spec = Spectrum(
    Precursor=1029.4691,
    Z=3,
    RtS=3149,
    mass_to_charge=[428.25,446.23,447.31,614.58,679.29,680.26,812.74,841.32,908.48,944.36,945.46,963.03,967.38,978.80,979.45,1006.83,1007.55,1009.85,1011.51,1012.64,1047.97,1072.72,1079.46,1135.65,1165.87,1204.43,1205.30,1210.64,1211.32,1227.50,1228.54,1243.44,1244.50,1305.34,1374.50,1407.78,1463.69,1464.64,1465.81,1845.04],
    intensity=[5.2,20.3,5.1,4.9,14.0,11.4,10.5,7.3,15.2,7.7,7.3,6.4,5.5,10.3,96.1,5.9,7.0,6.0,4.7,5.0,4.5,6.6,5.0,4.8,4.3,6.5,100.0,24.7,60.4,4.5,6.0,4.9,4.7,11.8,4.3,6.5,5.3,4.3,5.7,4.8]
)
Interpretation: GLP(+15.99)GPP(+15.99)GAPGP(+15.99)QGFQGPP(+15.99)GEPGEP(+15.99)GGSGP(+15.99)MGPR
ID confidence: very low, 15%
Runners-up: GLP(+15.99)GP(+15.99)PGAP(+15.99)GPQGFQGPP(+15.99)GEPGEP(+15.99)GGSGP(+15.99)MGPR (very low, 15%); something else (moderate, 70%)
Observed mass: 3085.385 Da
Interpreted peaks under the best match:
- 614.58: y13++
- 679.29: b8
- 812.74: y17++
- 841.32: y18++
- 944.36: y10
- 979.45: b21++
- 1006.83: y21++
- 1204.43: y25++
- 1210.64: y13-NH3
- 1227.50: y13
- 1305.34: b29-H2O++
- 1463.69: b16
- 1464.64: b16 isotope

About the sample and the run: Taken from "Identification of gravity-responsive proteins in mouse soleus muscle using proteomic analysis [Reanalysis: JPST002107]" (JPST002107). Organism of origin: Mus musculus. Experimental condition: strain: C57BL/6J; material: soleus muscle; treatment: hypergravity. Cleavage enzyme: trypsin. Acquisition was done on LTQ Orbitrap Elite. The fragment scans are low resolution (about ±0.5 m/z).